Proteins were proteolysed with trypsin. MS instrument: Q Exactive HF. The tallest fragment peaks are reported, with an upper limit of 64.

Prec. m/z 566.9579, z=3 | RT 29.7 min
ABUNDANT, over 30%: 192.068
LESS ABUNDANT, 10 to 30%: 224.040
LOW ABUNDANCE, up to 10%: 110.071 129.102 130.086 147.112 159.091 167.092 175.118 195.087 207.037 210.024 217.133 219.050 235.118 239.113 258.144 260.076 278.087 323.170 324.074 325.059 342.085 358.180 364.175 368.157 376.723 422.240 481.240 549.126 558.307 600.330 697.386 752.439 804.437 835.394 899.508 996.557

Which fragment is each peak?
147.112: y1 +K; 600.330: y5; 697.386: y6 +P; 239.113: b2 +TH; 368.157: b3 +E; 481.240: b4 +I; 358.180: b6²⁺ +PH; 129.102: y1-H2O; 130.086: y1-NH3; 258.144: y2-H2O; 110.071: imm. H; 159.091: imm. W

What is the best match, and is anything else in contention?
#1 THEIPHTWPPQVEK, 0.99

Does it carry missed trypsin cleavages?
It has none.

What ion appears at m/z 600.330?
The peak at m/z 600.330 comes from y5, that is, the last 5 residues (PQVEK), charge 1+.